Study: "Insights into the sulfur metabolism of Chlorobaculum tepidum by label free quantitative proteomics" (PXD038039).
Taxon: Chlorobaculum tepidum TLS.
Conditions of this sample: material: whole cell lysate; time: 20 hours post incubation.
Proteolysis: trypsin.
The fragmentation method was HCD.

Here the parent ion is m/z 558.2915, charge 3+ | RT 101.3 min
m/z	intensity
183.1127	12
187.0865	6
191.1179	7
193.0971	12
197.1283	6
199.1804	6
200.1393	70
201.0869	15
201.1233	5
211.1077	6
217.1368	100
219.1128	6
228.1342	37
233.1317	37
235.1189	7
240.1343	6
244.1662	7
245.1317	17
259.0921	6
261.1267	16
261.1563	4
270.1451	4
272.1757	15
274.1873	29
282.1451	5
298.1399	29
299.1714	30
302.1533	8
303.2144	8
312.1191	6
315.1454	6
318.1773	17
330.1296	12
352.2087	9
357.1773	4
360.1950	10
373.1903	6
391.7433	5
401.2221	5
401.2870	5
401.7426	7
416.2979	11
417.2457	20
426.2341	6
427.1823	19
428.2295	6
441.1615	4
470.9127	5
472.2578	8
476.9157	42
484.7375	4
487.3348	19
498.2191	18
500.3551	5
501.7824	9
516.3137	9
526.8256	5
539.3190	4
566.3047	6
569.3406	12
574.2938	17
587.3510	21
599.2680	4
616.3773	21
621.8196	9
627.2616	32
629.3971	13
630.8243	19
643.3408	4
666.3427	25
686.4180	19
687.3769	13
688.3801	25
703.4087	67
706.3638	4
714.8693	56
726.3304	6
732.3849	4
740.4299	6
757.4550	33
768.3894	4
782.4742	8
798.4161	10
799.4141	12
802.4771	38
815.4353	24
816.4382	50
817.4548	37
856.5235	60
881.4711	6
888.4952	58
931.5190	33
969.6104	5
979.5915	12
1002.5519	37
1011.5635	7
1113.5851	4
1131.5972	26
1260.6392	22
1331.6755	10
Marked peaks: y2 +KR = 303.2144 | y3 +L = 416.2979 | y4 +A = 487.3348 | y5 +E = 616.3773 | y6 +S = 703.4087 | y6^2 = 352.2087 | y7 +V = 802.4771 | y7^2 = 401.7426 | y8 +E = 931.5190 | y9 +A = 1002.5519 | y9^2 = 501.7824 | y10 +E = 1131.5972 | y10^2 = 566.3047 | y11 +E = 1260.6392 | y11^2 = 630.8243 | y12 +A = 1331.6755 | y12^2 = 666.3427 | y13^2 +P = 714.8693 | y13^3 = 476.9157 | b2 +ML = 245.1317 | y3-17^2 = 200.1393 | y10-18 = 1113.5851 | y11-18^2 = 621.8196 | a2 = 217.1368 | internal-PAE = 298.1399 | internal-AEE-18 = 312.1191 | internal-AEE = 330.1296 | internal-PAEE = 427.1823 | internal-PAEEA = 498.2191 | internal-PAEEAE = 627.2616
Likeliest peptide: MLPAEEAEVSEALKR (almost certain)
Modifications: none; Chemical formula: C71H121N19O25S; Error: +1.5 ppm; Matched intensity: 46%; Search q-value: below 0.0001; Source protein: Dihydrolipoyl dehydrogenase (lpd, Q8KCW2); Position in protein: 214-228; Stretches of unproven order: M1-L2, K14-R15
Likely interfering peptide: M(+15.99)IVQEVIIR, 2+, precursor 558.82. Ions: b2 = 261.1267 | b3 = 360.1950 | y3 = 401.2870 | y4 = 500.3551 | y5 = 629.3971 | y6 = 757.4550 | y7 = 856.5235 | y8 = 969.6104